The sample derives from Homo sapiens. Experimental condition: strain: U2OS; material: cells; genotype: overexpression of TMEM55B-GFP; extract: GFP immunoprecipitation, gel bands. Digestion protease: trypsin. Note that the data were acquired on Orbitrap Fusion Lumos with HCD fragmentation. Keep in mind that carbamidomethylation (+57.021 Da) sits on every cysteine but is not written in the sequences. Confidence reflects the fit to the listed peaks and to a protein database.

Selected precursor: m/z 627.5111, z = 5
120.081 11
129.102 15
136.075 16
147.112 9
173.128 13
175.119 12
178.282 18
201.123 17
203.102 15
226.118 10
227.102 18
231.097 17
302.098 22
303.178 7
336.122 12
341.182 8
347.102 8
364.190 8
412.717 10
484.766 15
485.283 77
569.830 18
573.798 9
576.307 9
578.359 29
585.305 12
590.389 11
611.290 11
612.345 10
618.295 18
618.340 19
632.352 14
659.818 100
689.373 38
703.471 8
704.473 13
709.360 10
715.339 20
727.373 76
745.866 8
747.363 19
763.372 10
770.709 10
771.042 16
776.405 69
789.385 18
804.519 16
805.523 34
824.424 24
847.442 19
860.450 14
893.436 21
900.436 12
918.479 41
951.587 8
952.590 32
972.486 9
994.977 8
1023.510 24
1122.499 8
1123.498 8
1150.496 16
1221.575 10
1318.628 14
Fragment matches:
mz,ion
175.12,y(1)
303.18,y(2)
763.37,y(6)
900.44,y(7)
1221.58,y(10)
611.29,y(10) 2+
1318.63,y(11)
659.82,y(11) 2+
893.44,y(15) 2+
770.71,y(20) 3+
612.35,b(5)
727.37,b(6)
364.19,b(6) 2+
824.42,b(7)
412.72,b(7) 2+
573.80,b(10) 2+
715.34,y(12)-NH3 2+
120.08,b(2)-NH3 2+
709.36,b(6)-H2O
771.04,y(20) 3+ isotope
Assignment: VRDLQDPPPQMAPEIQPPSHHFSPEQR [90%]
Elemental formula: C137H209N41O42S; Error: -0.3 ppm; Cleavages seen: 11 of 26; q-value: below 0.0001; Protein: Protein unc-13 homolog D (UNC13D, Q70J99); Measured neutral mass: 3132.519 Da; Residues the ladder does not order: V1-Q5, P8-Q10, M11-A12, P13-Q16, P18-H20, F22-E25